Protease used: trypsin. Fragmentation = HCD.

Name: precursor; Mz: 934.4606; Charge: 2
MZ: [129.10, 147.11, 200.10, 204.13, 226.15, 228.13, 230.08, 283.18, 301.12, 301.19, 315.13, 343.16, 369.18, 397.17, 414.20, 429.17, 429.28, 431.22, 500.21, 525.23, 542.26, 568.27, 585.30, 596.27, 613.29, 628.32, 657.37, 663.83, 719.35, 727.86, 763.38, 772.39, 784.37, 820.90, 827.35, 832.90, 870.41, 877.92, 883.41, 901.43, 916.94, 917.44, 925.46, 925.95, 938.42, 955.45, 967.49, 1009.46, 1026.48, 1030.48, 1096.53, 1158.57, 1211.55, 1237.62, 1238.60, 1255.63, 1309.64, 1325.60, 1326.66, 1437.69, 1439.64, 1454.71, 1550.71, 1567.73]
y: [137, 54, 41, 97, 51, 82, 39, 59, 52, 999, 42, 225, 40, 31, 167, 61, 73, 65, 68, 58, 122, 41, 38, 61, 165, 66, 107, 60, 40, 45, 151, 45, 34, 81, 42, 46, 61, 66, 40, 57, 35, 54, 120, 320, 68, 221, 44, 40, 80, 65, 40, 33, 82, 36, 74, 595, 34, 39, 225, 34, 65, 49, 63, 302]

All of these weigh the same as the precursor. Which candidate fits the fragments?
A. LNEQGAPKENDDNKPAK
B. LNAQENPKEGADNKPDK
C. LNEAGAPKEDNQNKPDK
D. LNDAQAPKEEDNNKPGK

Candidate D, LNDAQAPKEEDNNKPGK. b and y ion matches: 14 for A, 4 for B, 4 for C and 31 for D.

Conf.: secure, 99%
What each peak is:
y3 301.19
y11 1255.63
parent-NH3++ 925.95
b14 1567.73
y12 1326.66
b3 343.16
b4 414.20
b6 613.29
y14++ 763.38
y1-H2O 129.10
b5 542.26
parent-H2O++ 925.46
y6 657.37
y2 204.13
b11 1211.55
b2 228.13
y15++ 820.90
y11-NH3 1238.60
y4 429.28
y11++ 628.32
y16++ 877.92
b13 1439.64
y9 1030.48
b14-NH3 1550.71
b6-NH3 596.27
internal NDAQ 429.17
y12++ 663.83
y3-H2O 283.18
b5-NH3 525.23
y8 901.43
y1 147.11
internal PK 226.15
y13 1454.71
b15++ 832.90
y7 772.39
y13++ 727.86
b9 967.49
internal DAQ 315.13
internal AQ 200.10
y13-NH3++ 719.35
b10 1096.53
b12 1325.60
internal ND 230.08
a6 585.30
y11-H2O 1237.62
y12-NH3 1309.64
y13-NH3 1437.69
b14++ 784.37
y10 1158.57
b4-NH3 397.17